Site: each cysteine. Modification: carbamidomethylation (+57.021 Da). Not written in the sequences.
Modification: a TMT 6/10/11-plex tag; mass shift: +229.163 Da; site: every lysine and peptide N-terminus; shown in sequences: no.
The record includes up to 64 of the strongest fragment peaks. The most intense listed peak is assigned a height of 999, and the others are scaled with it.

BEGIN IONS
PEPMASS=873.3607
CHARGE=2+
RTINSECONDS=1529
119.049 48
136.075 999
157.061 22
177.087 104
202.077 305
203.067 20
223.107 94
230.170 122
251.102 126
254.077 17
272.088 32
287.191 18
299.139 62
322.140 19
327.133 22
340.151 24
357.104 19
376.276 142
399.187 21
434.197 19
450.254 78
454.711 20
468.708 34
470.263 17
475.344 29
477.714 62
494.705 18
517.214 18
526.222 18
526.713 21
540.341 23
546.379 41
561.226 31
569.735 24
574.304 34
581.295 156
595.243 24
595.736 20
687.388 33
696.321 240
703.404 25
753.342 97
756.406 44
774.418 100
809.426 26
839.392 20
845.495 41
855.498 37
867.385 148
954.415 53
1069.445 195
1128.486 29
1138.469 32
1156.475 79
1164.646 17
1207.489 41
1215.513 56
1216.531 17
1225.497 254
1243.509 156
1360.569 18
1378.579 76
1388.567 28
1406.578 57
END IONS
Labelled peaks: 177.087 y2; 340.151 y3; 287.191 b1; 450.254 b2; 581.295 b3; 696.321 b4; 753.342 b5; 867.385 b6; 954.415 b7; 1069.445 b8; 1156.475 b9; 1243.509 b10; 1406.578 b11; 322.140 y3-H2O; 1138.469 b9-H2O; 1225.497 b10-H2O; 1388.567 b11-H2O; 839.392 a6; 1128.486 a9; 1215.513 a10; 1378.579 a11; 203.067 internal-SD; 223.107 internal-SY-CO; 251.102 internal-SY; 299.139 internal-YY-CO; 327.133 internal-YY; 136.075 immonium Y; 230.170 whole tag
Match: GYMDGNSDSSYYSA
ID confidence: 99%
PTMs: only the fixed ones; Share of listed intensity explained: 70%; Backbone bonds with an ion: 12 of 13; Measured neutral mass: 1744.707 Da; Peptide ends: one end was not made by the enzyme; Residues the ladder does not order: S13-A14

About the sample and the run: Species sampled: Chryseobacterium sp. P567. Sample details: strain: WX1; material: cells; time: 24 h; medium: doxycycline degradation medium. The proteins underwent trypsin digestion. Acquired on Orbitrap Exploris 480 with HCD.